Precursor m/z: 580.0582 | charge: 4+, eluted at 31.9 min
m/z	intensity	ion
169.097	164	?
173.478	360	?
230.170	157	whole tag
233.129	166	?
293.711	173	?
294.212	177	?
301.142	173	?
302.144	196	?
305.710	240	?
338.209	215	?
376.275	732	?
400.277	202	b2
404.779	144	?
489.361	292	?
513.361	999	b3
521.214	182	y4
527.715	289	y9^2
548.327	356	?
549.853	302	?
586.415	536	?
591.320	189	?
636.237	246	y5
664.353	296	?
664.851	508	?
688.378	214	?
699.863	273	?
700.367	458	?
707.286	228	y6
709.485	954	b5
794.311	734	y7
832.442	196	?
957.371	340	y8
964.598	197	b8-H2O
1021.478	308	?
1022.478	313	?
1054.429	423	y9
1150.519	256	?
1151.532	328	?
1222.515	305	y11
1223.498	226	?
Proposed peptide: (+229.16)-VALPVVSSIPAPYSADDC(+57.02)AR (99%)
Chemical formula: C99[13C]4H166N25[15N]O32S
Precursor mass error: +2.2 ppm
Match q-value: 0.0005

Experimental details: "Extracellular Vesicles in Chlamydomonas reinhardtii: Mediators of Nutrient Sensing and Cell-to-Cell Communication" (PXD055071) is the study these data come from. Sample organism: Chlamydomonas reinhardtii. Sample details: material: extracellular vesicles from culture medium. Proteins were digested with trypsin. Which instrument and fragmentation? Orbitrap Fusion and HCD.